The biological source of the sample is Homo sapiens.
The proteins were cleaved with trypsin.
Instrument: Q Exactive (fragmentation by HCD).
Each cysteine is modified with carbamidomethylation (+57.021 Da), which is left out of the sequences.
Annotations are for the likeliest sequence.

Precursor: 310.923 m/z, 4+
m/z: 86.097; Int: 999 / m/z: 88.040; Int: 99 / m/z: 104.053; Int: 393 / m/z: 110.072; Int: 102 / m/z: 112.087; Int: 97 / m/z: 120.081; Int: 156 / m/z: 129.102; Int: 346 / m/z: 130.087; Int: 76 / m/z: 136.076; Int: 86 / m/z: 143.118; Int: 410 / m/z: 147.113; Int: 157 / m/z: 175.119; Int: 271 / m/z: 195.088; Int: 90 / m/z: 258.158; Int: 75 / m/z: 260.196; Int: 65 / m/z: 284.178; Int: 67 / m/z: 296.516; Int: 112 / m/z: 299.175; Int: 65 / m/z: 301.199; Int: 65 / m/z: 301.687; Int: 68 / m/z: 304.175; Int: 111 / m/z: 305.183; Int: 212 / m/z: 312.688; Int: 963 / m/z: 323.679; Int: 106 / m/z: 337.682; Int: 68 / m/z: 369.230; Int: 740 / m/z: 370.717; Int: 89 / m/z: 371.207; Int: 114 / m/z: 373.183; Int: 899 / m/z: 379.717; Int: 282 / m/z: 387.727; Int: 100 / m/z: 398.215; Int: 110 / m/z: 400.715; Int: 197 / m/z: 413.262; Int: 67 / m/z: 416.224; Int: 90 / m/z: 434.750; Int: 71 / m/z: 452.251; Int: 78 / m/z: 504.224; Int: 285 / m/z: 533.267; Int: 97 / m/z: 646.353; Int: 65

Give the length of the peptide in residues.
The peptide has 10 residues.

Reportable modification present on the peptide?
No.

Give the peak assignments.
86.097 Imm-L/I | 88.040 Imm-D | 104.053 Imm-M | 110.072 Imm-H | 112.087 Imm-R-NH3 | 175.119 y1 | 195.088 int GH | 258.158 b2 | 284.178 y4++ | 304.175 y5-NH3++ | 312.688 y5++ | 369.230 y6++ | 373.183 b3 | 413.262 y3-NH3 | 434.750 y7++ | 504.224 b4

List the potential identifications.
RTDMLGHVRR (confidence 0.99)

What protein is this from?
tRNA (guanine(27)-N(2))-dimethyltransferase (TRMT1L, Q7Z2T5), residues 196 to 205.